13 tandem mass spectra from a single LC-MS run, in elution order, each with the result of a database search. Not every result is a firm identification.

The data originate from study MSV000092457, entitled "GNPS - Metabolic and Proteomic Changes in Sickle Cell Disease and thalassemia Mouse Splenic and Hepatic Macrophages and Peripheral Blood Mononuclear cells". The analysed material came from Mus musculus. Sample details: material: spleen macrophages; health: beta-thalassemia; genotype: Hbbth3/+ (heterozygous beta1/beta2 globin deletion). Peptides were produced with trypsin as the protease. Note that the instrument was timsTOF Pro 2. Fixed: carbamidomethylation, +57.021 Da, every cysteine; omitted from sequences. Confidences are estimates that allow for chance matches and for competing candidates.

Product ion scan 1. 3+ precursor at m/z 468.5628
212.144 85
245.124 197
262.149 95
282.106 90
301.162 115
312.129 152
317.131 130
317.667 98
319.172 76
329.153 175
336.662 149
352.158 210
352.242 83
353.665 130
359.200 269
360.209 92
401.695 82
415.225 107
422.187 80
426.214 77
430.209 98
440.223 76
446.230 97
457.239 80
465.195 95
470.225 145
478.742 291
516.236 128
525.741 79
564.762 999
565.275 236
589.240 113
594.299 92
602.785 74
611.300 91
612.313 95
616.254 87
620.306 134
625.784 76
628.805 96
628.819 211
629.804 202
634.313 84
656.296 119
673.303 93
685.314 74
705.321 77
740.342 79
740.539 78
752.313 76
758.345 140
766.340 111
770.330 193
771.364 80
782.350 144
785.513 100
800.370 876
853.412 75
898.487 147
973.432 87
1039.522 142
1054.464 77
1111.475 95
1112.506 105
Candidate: FKGDRPPCSPSR
Match probability: 99%
Calculated mass: 1402.6776 Da
Labelled peaks:
564.762: y_10^2
800.370: y_7
478.742: y_8^2
359.200: y_3
352.158: y_6^2
245.124: y_2-NH3
329.153: int(GDR)
470.225: y_8-NH3^2
782.350: y_7-H2O
620.306: y_11-NH3^2
589.240: y_5-NH3
430.209: b_4-H2O
446.230: y_4
628.805: y_11^2
262.149: y_2
1111.475: y_10-NH3
1054.464: y_9-NH3
685.314: y_6-H2O

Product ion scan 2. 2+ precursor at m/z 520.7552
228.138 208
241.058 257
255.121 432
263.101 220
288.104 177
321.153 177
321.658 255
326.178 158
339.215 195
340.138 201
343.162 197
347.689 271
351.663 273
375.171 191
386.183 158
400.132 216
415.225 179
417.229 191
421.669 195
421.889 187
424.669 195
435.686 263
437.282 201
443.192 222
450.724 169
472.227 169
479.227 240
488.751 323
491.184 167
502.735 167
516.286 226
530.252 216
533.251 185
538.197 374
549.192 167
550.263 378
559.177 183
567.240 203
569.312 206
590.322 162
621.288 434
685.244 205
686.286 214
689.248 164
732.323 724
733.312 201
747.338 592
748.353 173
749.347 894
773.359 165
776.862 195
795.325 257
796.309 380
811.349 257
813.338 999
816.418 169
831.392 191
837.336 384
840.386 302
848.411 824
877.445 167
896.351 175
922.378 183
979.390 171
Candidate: unknown

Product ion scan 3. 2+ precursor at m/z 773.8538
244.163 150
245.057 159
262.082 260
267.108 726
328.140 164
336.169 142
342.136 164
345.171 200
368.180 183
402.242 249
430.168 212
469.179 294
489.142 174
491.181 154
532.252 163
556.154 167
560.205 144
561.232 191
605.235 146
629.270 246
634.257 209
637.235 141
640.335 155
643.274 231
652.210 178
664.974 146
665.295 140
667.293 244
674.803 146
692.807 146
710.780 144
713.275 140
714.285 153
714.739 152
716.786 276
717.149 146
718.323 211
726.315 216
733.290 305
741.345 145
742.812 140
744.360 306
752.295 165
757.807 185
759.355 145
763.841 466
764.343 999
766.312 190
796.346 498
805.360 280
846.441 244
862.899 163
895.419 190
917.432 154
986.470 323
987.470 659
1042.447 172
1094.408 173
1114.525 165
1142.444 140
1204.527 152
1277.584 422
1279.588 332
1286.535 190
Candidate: unknown

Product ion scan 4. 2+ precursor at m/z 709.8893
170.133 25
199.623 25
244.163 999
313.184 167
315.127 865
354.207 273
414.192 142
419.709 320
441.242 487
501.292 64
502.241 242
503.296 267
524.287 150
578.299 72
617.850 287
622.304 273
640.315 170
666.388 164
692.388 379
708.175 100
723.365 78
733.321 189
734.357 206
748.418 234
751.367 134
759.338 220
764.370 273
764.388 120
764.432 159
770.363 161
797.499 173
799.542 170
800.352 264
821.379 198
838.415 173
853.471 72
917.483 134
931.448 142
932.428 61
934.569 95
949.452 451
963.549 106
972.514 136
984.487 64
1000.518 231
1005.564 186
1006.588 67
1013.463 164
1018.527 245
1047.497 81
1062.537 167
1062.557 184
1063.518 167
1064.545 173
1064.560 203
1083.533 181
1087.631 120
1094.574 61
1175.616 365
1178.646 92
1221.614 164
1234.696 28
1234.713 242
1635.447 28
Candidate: NAEVAHQAQLLPK
Match probability: 99%
Calculated mass: 1417.7678 Da
Labelled peaks:
244.163: y_2
315.127: b_3
949.452: b_9
1175.616: b_11
622.304: b_6
503.296: y_9^2
821.379: b_8
733.321: b_7-NH3
1005.564: y_9
797.499: y_7
313.184: int(AQL)
1062.537: b_10
414.192: b_4
931.448: b_9-H2O
1087.631: y_10-NH3
932.428: b_9-NH3

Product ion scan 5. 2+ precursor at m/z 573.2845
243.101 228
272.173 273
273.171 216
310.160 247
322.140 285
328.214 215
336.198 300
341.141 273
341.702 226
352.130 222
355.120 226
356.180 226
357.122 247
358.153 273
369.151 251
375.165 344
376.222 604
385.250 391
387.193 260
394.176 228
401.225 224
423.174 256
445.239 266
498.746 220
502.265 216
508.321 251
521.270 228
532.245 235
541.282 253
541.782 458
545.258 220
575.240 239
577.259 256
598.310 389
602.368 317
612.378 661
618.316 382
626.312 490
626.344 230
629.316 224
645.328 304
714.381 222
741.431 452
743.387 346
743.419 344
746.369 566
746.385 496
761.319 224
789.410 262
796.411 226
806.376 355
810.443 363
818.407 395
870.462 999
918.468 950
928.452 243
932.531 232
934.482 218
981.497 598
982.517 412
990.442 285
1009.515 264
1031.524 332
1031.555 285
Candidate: M(+15.99)QEENIIPR
Match probability: 70%
Not ruled out: other - 30%
Labelled peaks:
870.462: y_7
612.378: y_5
981.497: y_8-NH3
741.431: y_6
385.250: y_3
272.173: y_2
541.282: precursor-CH4SO^2
761.319: b_6

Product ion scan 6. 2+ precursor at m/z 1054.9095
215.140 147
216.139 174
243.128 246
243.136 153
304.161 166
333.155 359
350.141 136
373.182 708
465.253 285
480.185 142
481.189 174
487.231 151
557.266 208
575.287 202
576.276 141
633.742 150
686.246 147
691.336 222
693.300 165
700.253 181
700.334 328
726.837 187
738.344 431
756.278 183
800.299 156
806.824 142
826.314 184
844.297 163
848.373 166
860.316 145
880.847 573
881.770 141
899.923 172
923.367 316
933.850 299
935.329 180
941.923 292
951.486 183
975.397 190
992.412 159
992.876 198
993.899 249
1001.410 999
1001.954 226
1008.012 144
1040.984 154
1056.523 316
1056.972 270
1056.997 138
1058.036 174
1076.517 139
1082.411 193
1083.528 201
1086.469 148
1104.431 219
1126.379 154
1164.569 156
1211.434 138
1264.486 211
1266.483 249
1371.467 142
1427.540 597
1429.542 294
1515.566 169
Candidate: unassigned

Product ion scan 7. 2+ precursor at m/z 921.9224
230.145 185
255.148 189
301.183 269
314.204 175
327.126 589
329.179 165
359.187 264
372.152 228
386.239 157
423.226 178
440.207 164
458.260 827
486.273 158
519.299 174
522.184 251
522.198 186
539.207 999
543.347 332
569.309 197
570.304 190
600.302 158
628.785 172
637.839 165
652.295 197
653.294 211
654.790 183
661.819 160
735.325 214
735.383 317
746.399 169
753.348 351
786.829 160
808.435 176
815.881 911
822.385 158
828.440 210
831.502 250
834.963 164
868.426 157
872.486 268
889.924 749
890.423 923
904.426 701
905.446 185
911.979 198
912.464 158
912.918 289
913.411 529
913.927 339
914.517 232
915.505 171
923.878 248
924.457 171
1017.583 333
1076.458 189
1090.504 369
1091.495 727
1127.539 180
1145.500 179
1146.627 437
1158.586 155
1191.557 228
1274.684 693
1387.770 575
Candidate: (-17.03)-QTPNDLTGEHSCIM(+15.99)LK
Match probability: 90%
Calculated mass: 1841.8288 Da
Labelled peaks:
539.207: b_5
890.423: precursor-CH4SO^2 isotope
815.881: y_14^2
889.924: precursor-CH4SO^2
904.426: y_7
913.411: precursor-NH3^2
1090.504: y_9
753.348: b_7
912.918: precursor-H2O^2
522.184: b_5-NH3
1191.557: y_10
735.325: b_7-H2O
652.295: b_6
1076.458: b_10
1145.500: b_11-H2O

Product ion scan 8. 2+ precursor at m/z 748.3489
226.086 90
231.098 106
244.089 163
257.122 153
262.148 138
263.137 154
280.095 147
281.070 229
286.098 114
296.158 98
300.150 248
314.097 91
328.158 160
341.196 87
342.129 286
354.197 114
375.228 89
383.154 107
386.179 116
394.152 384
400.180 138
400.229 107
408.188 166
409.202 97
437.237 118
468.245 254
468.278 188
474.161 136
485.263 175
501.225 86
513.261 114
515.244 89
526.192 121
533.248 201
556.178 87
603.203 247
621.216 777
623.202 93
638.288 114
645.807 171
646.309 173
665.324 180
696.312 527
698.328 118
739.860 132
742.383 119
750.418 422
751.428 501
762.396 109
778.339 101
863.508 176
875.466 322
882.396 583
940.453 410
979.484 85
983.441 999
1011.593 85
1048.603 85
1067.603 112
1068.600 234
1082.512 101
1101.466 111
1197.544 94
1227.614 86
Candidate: GLENVTWYTCPR
Match probability: 99%
Calculated mass: 1494.6925 Da
Labelled peaks:
983.441: y_7
882.396: y_6
696.312: y_5
300.150: b_3
533.248: y_4
513.261: b_5
1082.512: y_8
515.244: y_4-H2O

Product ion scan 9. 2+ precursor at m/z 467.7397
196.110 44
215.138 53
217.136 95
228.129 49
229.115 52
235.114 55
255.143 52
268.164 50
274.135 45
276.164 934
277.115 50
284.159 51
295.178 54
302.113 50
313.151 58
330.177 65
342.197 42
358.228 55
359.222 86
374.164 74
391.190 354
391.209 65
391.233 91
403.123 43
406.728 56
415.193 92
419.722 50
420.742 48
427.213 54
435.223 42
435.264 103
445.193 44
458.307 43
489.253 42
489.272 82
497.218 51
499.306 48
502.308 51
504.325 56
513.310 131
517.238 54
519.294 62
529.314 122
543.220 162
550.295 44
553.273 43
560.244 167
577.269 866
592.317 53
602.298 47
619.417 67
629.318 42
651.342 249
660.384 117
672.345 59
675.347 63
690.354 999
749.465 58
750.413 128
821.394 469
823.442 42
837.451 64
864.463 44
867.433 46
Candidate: LMIWDTR
Match probability: 95%
Calculated mass: 933.4742 Da
Labelled peaks:
690.354: y_5
276.164: y_2
577.269: y_4
821.394: y_6
391.190: y_3
560.244: y_4-NH3
217.136: a_2
415.193: int(IWD)
374.164: y_3-NH3
672.345: y_5-H2O
302.113: int(WD)

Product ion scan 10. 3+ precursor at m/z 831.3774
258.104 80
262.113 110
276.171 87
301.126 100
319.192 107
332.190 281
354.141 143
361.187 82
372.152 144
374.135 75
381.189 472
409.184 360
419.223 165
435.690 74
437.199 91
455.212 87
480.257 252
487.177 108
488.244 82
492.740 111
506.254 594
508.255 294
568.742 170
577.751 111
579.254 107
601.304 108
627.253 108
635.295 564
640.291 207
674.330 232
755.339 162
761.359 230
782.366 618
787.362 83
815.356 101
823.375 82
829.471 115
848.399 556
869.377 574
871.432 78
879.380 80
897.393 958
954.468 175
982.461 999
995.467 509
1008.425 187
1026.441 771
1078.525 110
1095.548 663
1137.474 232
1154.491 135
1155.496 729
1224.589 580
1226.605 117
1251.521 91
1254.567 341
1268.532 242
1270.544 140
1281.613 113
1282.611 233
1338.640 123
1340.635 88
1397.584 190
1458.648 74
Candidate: not identified
A peptide near this m/z would explain some peaks: GFGFVCFSSPEEATK (2+, m/z 831.87): b_4 409.184, b_5 508.255, b_7 815.356, y_8 848.399, y_9 995.467, y_10 1155.496, y_11 1254.567, y_13 1458.648

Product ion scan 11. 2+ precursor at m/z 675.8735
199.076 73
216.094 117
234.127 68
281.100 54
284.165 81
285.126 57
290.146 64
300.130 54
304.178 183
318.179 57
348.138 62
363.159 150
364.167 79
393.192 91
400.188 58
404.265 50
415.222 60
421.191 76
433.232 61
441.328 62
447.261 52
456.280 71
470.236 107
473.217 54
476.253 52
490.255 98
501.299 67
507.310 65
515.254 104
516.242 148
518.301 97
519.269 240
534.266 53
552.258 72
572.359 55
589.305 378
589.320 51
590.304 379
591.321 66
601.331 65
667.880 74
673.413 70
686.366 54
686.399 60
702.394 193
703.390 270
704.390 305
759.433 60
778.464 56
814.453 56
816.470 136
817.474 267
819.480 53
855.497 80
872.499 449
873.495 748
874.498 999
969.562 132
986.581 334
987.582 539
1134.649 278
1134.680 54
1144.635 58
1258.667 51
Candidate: no reliable match

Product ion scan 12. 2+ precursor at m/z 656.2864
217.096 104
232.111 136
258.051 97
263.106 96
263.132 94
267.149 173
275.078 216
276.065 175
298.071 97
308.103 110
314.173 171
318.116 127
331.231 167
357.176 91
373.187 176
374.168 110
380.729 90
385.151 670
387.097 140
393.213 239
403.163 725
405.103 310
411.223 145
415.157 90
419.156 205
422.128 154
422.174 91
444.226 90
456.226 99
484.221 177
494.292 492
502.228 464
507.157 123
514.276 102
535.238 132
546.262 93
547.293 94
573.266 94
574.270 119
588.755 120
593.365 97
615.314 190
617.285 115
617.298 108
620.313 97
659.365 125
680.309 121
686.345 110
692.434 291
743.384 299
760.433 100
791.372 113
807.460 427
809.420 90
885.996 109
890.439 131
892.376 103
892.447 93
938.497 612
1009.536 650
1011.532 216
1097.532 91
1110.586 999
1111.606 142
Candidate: no confident match
A peptide near this m/z would explain some peaks: TVTAMDVVYALK (2+, m/z 655.84): y_3 331.231, y_5 593.365, y_6 692.434, y_7 807.460, y_8 938.497, y_9 1009.536, y_10 1110.586

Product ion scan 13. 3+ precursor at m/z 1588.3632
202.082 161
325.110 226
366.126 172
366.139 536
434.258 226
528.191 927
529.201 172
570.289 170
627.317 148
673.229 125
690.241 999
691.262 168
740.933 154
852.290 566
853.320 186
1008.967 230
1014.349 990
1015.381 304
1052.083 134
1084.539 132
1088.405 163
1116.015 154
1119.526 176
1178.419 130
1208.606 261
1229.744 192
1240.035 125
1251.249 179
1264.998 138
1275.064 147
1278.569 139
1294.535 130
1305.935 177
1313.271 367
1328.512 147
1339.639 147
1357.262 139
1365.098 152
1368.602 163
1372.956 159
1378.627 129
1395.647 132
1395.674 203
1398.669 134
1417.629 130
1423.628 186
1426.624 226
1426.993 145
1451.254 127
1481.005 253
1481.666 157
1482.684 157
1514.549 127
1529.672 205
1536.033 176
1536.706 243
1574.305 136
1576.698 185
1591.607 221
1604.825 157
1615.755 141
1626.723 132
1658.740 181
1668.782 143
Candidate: no confident match